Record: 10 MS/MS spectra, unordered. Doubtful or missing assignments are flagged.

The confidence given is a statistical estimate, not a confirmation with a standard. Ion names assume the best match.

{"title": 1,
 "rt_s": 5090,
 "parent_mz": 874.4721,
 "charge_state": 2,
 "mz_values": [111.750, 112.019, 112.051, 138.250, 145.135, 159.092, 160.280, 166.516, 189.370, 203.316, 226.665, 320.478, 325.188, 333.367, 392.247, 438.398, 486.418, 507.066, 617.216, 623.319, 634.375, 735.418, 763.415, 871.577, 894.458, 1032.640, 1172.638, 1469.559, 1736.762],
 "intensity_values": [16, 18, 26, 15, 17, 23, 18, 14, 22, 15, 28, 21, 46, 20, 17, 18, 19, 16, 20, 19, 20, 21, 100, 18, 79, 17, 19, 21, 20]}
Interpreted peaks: 325.188 = int(PLN); 392.247 = b1; 634.375 = b3; 735.418 = a4; 763.415 = b4; 894.458 = b5
Interpretation: (+304.21)-SIEEMPLNVADLI
Confidence: moderate

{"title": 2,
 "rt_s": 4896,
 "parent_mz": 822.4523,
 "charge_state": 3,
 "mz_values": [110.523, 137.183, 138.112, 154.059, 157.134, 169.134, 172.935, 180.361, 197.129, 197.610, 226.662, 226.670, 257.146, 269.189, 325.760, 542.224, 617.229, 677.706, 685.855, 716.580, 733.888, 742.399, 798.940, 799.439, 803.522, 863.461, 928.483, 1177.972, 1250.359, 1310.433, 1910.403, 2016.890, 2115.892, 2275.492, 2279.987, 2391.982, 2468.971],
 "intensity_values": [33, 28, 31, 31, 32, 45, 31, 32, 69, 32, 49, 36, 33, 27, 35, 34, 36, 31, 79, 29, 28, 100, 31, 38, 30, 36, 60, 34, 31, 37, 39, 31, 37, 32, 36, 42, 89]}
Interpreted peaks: 685.855 = b9++; 733.888 = b10-NH3++; 742.399 = b10++; 798.940 = b11++; 799.439 = b11++ iso1; 863.461 = b12++
Interpretation: (+304.21)-AWRDPDEPVLLEEPVVLAL
Confidence: low

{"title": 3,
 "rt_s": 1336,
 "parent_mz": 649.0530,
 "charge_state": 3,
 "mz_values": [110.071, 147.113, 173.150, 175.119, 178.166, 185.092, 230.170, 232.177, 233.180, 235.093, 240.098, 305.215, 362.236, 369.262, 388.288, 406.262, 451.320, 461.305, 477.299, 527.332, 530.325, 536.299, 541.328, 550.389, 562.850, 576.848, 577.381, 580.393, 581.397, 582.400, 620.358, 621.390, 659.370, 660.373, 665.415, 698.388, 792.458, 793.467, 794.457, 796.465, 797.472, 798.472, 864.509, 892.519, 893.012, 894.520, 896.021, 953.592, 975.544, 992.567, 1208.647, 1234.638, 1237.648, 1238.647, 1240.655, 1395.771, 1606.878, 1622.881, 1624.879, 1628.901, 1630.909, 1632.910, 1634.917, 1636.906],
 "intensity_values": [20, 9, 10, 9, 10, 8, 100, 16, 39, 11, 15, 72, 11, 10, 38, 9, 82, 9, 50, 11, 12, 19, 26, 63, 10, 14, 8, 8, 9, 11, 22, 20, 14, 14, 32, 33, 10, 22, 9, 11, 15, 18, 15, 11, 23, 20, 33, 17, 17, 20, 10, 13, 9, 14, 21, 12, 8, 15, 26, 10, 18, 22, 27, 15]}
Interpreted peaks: 305.215 = intact tag; 369.262 = b1++; 451.320 = y1; 477.299 = b3++; 541.328 = b4++; 550.389 = y2; 576.848 = b5++; 665.415 = y3; 698.388 = b7++; 793.467 = y4; 864.509 = y5; 953.592 = b3; 975.544 = y6-NH3; 992.567 = y6; 1208.647 = y8; 1395.771 = b7
Interpretation: (+304.21)-K(+304.21)TDQAQDVK(+304.21)
Confidence: very high
Molecular formula: C66[13C]21H148N16[15N]6O26
Calculated monoisotopic mass: 1944.1462 Da
Intensity explained: 38%

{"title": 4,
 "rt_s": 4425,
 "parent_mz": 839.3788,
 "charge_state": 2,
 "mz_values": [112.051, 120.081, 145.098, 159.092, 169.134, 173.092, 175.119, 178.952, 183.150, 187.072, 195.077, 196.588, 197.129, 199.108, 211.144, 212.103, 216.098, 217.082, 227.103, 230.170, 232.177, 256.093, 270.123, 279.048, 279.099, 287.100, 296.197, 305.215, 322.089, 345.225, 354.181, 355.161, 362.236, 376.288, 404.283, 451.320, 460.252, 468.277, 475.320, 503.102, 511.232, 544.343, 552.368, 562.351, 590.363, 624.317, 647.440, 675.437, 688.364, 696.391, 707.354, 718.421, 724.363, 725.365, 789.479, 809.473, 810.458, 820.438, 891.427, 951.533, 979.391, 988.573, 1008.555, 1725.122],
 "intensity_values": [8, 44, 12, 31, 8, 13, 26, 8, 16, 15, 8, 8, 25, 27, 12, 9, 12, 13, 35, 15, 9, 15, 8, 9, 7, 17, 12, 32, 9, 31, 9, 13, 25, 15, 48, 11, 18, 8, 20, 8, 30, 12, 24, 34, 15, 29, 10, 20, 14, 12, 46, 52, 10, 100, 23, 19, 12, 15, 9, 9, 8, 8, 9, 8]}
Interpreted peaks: 287.100 = int(GGGD); 305.215 = intact tag; 322.089 = y3-H2O; 362.236 = b1; 511.232 = b2; 624.317 = b3; 707.354 = b4-H2O; 725.365 = b4; 820.438 = b5-H2O; 951.533 = b6; 1008.555 = b7
Interpretation: (+304.21)-GC(+45.99)ITIIGGGDTATC(+45.99)
Confidence: moderate

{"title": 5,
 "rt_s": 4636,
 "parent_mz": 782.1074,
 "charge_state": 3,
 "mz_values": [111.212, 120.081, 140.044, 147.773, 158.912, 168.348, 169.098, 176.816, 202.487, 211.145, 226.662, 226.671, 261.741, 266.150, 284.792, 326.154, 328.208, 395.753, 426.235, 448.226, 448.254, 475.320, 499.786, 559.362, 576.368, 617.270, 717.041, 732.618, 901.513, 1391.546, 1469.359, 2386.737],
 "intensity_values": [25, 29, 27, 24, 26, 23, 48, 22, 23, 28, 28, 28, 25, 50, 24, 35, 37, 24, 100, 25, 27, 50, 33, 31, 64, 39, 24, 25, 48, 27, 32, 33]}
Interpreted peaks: 266.150 = int(PPA); 326.154 = int(PPM); 426.235 = y5; 475.320 = b2; 576.368 = b3; 901.513 = b6
Interpretation: (+304.21)-AVTPPMPLLTPATPGGLPPAAA
Confidence: low

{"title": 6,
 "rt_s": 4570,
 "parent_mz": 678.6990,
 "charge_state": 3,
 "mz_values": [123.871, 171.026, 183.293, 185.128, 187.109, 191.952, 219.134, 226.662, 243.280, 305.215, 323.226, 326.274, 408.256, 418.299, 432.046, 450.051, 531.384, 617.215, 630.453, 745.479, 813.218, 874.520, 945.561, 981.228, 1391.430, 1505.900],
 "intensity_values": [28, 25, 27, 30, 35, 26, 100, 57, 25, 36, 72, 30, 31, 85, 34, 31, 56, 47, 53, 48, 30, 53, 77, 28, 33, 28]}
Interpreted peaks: 185.128 = int(AI); 187.109 = int(SV); 219.134 = y2; 305.215 = intact tag; 418.299 = b1; 531.384 = b2; 630.453 = b3; 745.479 = b4; 874.520 = b5; 945.561 = b6
Interpretation: (+304.21)-LIVDEAINEDNSVVSL
Confidence: high
Molecular formula: C82[13C]7H149N19[15N]2O32
Calculated monoisotopic mass: 2033.0853 Da
Intensity explained: 51%

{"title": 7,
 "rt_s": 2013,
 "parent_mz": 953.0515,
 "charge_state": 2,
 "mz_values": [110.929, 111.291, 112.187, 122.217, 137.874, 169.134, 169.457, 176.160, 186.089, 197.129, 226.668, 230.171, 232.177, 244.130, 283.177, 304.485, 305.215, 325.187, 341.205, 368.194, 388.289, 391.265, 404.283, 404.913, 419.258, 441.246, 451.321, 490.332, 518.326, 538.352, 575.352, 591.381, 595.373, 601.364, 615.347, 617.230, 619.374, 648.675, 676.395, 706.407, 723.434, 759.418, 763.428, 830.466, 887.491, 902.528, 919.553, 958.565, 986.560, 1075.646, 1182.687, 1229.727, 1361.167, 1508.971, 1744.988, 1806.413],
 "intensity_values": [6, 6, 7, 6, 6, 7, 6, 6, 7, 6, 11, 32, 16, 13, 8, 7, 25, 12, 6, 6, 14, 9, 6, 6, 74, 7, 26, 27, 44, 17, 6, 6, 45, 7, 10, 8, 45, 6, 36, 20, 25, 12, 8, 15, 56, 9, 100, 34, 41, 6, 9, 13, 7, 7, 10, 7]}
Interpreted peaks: 169.134 = int(VP-CO); 186.089 = int(QG); 197.129 = int(VP); 305.215 = intact tag; 325.187 = int(PVQ); 391.265 = a1; 419.258 = b1; 451.321 = y1; 490.332 = a2; 518.326 = b2; 538.352 = y2; 591.381 = a3; 595.373 = y3; 601.364 = b3-H2O; 619.374 = b3; 676.395 = b4; 706.407 = y4-NH3; 723.434 = y4; 830.466 = b6; 887.491 = b7; 902.528 = y6-NH3; 919.553 = y6; 958.565 = a8; 986.560 = b8; 1075.646 = y8; 1182.687 = b10; 1229.727 = y10
Interpretation: (+304.21)-NVTGPGGVPVQGSK(+304.21)
Confidence: very high
Molecular formula: C71[13C]14H143N19[15N]4O25
Calculated monoisotopic mass: 1904.0977 Da
Intensity explained: 74%

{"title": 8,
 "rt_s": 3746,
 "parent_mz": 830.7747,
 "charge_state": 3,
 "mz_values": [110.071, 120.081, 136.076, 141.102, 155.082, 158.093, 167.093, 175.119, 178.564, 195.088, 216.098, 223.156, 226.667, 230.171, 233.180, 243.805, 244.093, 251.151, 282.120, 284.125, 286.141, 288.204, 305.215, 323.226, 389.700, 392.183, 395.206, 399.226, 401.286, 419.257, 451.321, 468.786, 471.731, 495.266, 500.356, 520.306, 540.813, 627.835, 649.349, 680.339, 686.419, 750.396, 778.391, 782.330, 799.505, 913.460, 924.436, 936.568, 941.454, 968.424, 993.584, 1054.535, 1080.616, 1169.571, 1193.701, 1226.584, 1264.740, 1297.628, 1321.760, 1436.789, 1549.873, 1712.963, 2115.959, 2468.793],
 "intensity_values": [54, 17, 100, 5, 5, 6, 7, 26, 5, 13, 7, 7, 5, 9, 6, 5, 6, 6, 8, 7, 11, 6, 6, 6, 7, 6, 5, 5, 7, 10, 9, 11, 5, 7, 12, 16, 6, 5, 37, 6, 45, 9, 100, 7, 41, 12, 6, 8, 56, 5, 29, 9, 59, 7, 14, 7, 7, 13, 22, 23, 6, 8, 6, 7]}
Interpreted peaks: 110.071 = imm. H; 136.076 = imm. Y; 158.093 = y1-NH3; 167.093 = int(GH-CO); 175.119 = y1; 195.088 = int(GH); 223.156 = int(HL-CO); 244.093 = int(DGA); 251.151 = int(HL); 282.120 = int(SGH); 286.141 = int(IDG); 288.204 = y2; 305.215 = intact tag; 392.183 = int(YID); 395.206 = int(LSGH); 399.226 = int(LGEV); 401.286 = y3; 419.257 = b1; 468.786 = y8++; 500.356 = y4; 520.306 = b2; 540.813 = y10++; 649.349 = b3; 686.419 = y6; 750.396 = a4; 778.391 = b4; 799.505 = y7; 913.460 = a5; 924.436 = b5-NH3; 936.568 = y8; 941.454 = b5; 993.584 = y9; 1054.535 = b6; 1080.616 = y10; 1169.571 = b7; 1193.701 = y11; 1226.584 = b8; 1264.740 = y12; 1297.628 = b9; 1321.760 = y13; 1436.789 = y14; 1549.873 = y15
Interpretation: (+304.21)-NTEEYIDGALSGHLGEVLIR
Confidence: very high
Molecular formula: C103[13C]7H177N27[15N]2O36
Calculated monoisotopic mass: 2489.3087 Da
Intensity explained: 85%

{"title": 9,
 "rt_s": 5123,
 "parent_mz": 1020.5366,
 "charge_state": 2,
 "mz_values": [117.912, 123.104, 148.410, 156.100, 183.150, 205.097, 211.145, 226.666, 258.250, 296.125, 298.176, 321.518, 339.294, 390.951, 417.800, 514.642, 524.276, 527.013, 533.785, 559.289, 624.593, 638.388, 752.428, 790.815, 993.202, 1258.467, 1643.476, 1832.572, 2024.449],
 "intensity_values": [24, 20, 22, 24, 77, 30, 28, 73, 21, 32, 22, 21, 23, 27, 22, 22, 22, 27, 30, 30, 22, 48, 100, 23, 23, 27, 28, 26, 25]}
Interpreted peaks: 205.097 = y1; 298.176 = int(PIS); 559.289 = y5; 638.388 = b3; 752.428 = b4
Interpretation: (+304.21)-IGYNPDTVAFVPISGW
Confidence: moderate

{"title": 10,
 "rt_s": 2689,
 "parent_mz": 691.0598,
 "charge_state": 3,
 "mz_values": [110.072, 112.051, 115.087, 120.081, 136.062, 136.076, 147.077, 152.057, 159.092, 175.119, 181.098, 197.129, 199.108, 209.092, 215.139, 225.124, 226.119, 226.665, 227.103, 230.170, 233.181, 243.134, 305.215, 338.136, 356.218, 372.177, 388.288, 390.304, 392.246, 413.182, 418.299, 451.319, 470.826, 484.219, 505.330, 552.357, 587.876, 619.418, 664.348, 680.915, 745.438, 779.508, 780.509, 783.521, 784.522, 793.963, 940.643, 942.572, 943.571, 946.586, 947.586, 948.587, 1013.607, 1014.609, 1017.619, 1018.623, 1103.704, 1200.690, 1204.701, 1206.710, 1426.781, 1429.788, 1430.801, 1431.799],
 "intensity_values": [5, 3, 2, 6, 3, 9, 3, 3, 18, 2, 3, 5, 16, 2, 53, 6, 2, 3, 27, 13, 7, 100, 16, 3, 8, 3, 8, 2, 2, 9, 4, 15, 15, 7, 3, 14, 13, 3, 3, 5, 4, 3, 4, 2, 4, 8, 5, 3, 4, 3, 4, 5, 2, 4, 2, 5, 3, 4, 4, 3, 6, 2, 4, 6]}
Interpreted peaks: 136.076 = imm. Y; 159.092 = imm. W; 199.108 = int(EP-CO); 209.092 = int(EP-H2O); 215.139 = a2; 225.124 = b2-H2O; 227.103 = int(EP); 243.134 = b2; 305.215 = intact tag; 356.218 = b3; 372.177 = int(EIE); 413.182 = int(PEW); 451.319 = y1; 470.826 = y3++; 484.219 = int(PEWA); 552.357 = y4++; 587.876 = y5++; 680.915 = y6++; 745.438 = y7++; 793.963 = y8++; 940.643 = y3; 1103.704 = y4
Interpretation: LEIEPEWAYGK(+304.21)K(+304.21)
Confidence: very high
Molecular formula: C85[13C]14H153N17[15N]4O26
Calculated monoisotopic mass: 2070.1647 Da
Intensity explained: 69%

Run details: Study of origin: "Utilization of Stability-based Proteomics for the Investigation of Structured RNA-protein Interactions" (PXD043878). The biological material was derived from Homo sapiens. Conditions of this sample: strain: LNCaP; material: nuclear lysate. Digestion was done with trypsin. MS2 spectra: HCD, acquired on Orbitrap Exploris 480.